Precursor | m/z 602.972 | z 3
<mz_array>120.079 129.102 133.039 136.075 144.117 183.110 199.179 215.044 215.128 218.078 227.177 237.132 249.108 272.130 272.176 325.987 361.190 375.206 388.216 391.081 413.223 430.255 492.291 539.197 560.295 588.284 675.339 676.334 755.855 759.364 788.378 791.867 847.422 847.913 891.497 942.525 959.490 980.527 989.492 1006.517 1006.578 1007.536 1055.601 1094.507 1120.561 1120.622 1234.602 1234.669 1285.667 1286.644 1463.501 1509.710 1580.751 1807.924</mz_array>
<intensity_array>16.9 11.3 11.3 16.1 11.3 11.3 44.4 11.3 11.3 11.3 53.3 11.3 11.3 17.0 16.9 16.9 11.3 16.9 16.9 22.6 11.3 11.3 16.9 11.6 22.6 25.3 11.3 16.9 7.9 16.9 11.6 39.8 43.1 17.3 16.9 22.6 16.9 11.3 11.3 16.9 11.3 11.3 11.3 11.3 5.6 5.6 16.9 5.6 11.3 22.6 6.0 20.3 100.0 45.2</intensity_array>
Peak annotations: 129.102 = y1-H2O | 199.179 = a2 | 227.177 = b2 | 492.291 = y4 | 675.339 = y12²⁺ | 847.422 = y15²⁺ | 891.497 = y8 | 989.492 = y9-NH3 | 1006.517 = y9 | 1234.669 = y11 | 1509.710 = y13 | 1580.751 = y14
Proposed sequence: ILAC[Carbamidomethyl]DDLDEAAKM[Oxidation]VVK
Assignment confidence: fairly high, 90%
Formula: C76H131N19O27S2
Theoretical neutral mass: 1805.8903 Da
Bond coverage: 8 of 15
From protein: Succinate--CoA ligase [ADP-forming] subunit beta, mitochondrial (SUCLA2, O97580)
Protein positions: 389-404
Measured neutral mass: 1805.894 Da

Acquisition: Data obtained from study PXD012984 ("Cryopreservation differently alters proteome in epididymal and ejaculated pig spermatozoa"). The sample was sourced from Sus scrofa domesticus. Sample details: material: spermatozoa. Proteins were cut into peptides with trypsin. The measurements were made on TripleTOF 5600.